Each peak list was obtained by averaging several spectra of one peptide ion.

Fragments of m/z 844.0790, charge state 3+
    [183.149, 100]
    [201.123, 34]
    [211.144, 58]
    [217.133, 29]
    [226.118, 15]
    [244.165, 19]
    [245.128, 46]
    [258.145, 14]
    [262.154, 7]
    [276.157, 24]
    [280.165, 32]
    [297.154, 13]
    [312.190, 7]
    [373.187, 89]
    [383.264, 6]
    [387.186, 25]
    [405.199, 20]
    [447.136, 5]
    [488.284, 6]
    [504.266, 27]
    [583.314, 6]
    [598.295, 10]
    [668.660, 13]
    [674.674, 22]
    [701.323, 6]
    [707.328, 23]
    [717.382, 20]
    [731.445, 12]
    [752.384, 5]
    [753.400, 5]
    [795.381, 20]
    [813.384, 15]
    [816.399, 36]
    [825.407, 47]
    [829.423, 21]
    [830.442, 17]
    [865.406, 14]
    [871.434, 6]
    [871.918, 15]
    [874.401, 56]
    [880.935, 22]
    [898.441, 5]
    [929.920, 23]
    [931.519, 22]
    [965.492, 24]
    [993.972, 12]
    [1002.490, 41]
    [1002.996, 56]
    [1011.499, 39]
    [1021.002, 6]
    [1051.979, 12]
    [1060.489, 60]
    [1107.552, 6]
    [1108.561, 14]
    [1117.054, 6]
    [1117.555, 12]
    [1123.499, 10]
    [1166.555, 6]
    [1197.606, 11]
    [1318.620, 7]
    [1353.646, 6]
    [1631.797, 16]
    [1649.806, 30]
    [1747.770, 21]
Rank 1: VTPLPFQPQASS(ph)HETLNVVEEK
Posterior probability: 50%
Next best: VTPLPFQPQAS(ph)SHETLNVVEEK (45%)
Localization is not certain.
From protein: Band 4.1-like protein 2 (Epb41l2, O70318)
Residues: 655-676
Species: Mus musculus
Peak identities for the leading candidate: {"internal-PL-28": 183.149, "internal-PFQ": 373.187, "y(18)^2+": 1060.489, "internal-PL": 211.144, "y(15)^2+": 874.401, "y(15)-98^2+": 825.407, "internal-PF": 245.128, "y(18)-98^2+": 1011.499, "b(2)": 201.123, "b(3)-18": 280.165, "y(15)-98": 1649.806, "internal-PF-28": 217.133, "y(4)": 504.266, "y(3)-18": 387.186, "y(2)": 276.157, "y(16)-17^2+": 929.920, "y(8)": 931.519, "y(15)": 1747.770, "y(3)": 405.199, "y(6)": 717.382, "internal-QP": 226.118, "y(15)-18^2+": 865.406, "y(2)-18": 258.145, "internal-PQA": 297.154, "y(18)-17^2+": 1051.979, "y(19)^2+ 13C": 1117.555, "y(10)": 1197.606, "internal-PFQPQ": 598.295, "internal-TPL": 312.190, "y(12)-98": 1353.646, "y(19)^2+": 1117.054, "b(16)-18^2+": 898.441}

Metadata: The material is from Mus musculus. Fragmented using HCD.